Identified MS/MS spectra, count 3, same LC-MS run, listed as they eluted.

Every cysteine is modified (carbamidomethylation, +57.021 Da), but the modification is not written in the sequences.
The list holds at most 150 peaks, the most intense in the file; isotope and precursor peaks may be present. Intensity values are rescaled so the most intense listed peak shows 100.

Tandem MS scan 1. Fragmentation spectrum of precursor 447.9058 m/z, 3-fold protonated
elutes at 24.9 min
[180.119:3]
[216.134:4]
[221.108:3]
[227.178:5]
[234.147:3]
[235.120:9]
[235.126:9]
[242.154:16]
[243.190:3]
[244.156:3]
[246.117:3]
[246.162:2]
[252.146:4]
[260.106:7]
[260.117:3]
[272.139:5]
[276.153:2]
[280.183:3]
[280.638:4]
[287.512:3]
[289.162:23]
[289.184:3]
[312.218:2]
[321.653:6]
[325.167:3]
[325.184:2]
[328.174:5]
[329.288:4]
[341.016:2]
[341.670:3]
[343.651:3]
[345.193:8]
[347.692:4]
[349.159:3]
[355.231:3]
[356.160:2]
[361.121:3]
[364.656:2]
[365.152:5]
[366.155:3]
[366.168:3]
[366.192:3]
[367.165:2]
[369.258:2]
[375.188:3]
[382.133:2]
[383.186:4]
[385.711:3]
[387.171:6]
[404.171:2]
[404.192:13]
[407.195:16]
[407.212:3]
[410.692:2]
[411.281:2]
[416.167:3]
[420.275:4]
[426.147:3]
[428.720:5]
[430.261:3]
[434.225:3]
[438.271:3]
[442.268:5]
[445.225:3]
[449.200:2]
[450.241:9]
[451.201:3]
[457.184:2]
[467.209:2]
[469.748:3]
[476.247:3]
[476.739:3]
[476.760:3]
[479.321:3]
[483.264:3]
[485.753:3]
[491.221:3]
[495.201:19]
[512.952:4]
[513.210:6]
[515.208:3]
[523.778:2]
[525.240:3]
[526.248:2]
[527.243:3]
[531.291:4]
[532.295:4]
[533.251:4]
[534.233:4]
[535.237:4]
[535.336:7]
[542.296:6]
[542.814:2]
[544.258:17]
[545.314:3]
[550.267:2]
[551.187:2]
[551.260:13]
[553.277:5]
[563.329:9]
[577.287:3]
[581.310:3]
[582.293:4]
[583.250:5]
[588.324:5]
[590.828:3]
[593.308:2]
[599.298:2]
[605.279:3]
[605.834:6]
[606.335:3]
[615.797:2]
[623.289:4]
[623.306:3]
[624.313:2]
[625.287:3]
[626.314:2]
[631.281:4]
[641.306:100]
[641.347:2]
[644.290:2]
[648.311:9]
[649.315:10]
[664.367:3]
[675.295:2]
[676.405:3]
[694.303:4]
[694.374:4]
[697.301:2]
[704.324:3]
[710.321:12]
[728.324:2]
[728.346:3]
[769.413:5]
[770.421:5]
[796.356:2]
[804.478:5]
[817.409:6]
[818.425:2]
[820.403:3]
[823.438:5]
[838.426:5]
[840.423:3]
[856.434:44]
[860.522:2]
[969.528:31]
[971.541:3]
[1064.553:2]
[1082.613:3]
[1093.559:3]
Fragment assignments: b3 (260.11); y2 (276.15); internal GALI (355.23); y3 (407.20); y7^2+ (428.72); internal PHME (495.20); y4 (544.26); y11^2+ (605.83); y11^2+ 13C (606.34); y5 (641.31); y7-H2O (838.43); y7 (856.43)
Candidate: MGALISKPHMEK, probability 0.99

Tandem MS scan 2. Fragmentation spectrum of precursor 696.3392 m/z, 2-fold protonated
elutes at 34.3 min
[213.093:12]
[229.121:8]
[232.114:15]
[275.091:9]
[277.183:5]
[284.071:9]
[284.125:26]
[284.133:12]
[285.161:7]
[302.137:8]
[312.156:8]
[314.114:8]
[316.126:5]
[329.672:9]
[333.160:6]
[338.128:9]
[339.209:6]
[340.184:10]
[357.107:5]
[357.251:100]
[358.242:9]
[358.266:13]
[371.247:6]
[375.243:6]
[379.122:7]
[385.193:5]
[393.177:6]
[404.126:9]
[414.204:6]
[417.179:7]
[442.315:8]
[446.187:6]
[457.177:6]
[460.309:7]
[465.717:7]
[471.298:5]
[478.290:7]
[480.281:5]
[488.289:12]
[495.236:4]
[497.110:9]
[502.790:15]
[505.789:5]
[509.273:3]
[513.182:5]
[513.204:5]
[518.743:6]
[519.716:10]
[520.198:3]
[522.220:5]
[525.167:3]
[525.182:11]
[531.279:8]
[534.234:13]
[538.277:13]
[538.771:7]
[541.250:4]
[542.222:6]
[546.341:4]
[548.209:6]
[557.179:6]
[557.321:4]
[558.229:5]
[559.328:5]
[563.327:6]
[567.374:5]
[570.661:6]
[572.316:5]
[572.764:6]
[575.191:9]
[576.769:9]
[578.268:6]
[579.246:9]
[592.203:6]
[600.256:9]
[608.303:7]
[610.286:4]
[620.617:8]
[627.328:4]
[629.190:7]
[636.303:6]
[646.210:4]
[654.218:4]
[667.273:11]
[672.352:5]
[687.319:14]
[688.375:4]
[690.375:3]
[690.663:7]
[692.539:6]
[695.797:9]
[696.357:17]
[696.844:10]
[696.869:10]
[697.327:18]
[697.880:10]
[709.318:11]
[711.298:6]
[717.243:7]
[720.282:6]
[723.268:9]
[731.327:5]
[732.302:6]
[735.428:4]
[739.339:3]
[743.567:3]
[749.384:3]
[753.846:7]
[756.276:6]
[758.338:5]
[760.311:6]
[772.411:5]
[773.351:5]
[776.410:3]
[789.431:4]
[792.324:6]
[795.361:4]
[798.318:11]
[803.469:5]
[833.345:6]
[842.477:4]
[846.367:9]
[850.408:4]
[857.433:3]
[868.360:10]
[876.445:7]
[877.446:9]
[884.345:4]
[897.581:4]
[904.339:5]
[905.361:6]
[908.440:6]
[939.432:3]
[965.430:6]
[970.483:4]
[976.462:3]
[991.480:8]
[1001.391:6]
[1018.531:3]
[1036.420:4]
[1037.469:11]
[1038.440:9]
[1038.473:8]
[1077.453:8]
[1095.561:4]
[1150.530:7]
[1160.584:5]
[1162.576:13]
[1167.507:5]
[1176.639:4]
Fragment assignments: y3 (357.25); y4 (488.29); y9^2+ (518.74); y5 (559.33); prec-H2O^2+ (687.32); y6 (688.38); y7 (789.43); b8 (833.35); y8 (876.45); y10 (1150.53)
Candidate: AGLNCSTEAMPIK, probability 0.98

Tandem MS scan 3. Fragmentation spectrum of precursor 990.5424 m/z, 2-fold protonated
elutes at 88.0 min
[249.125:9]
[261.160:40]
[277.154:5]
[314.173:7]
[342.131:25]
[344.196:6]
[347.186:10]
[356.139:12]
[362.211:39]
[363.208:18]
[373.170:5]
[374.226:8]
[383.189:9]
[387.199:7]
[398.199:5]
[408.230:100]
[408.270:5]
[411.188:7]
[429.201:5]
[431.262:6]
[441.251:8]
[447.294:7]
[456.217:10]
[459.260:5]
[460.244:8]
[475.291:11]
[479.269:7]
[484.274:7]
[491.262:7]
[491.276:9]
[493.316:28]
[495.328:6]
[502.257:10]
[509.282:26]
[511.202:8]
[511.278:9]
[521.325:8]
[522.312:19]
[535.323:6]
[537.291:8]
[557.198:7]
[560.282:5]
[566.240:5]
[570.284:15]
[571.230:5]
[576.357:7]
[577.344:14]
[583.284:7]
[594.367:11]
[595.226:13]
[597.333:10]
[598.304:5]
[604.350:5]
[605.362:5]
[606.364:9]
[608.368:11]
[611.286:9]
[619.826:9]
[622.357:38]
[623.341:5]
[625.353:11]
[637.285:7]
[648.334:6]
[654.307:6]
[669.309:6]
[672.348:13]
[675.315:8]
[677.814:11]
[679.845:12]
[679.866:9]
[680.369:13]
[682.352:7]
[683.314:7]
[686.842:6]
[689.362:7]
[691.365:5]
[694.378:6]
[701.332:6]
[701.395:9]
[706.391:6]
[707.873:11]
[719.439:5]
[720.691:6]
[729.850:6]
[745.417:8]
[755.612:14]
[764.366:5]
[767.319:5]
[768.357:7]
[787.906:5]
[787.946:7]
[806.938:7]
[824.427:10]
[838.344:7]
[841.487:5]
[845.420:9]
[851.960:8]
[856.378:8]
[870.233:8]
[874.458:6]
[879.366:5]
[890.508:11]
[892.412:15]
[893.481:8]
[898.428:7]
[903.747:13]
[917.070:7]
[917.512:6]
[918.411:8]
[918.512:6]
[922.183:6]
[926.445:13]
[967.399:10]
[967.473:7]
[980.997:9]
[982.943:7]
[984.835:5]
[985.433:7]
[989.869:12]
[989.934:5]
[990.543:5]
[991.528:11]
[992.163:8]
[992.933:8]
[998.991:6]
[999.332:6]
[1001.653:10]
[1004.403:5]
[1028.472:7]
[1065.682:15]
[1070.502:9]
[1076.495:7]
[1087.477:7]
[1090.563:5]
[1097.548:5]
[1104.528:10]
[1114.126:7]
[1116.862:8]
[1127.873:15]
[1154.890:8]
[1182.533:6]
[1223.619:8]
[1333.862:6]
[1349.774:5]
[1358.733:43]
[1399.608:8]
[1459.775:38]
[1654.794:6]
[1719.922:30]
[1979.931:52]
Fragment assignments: b2 (261.16); b3 (408.23); internal FITP (459.26); internal IFIT (475.29); y4 (535.32); a5 (594.37); b5-H2O (604.35); y5 (606.36); b5 (622.36); internal PEELNA (654.31); y12^2+ (679.87); y12^2+ 13C (680.37); b6-H2O (701.40); y15-NH3^2+ (851.96); y8 (890.51); prec^2+ (990.54); b9 (1090.56); y12 (1358.73); y13 (1459.78); y15 (1719.92)
Candidate: FIFITPEELNAVAQFIK, probability 0.90

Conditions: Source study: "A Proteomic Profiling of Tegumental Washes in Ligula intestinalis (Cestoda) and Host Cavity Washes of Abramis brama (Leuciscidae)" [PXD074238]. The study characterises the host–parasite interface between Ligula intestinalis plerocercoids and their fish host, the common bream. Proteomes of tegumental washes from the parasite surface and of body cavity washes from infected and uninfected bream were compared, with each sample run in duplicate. The sample: extract: PBS wash with protease inhibitors. Digestion: trypsin. These spectra were measured on timsTOF Pro.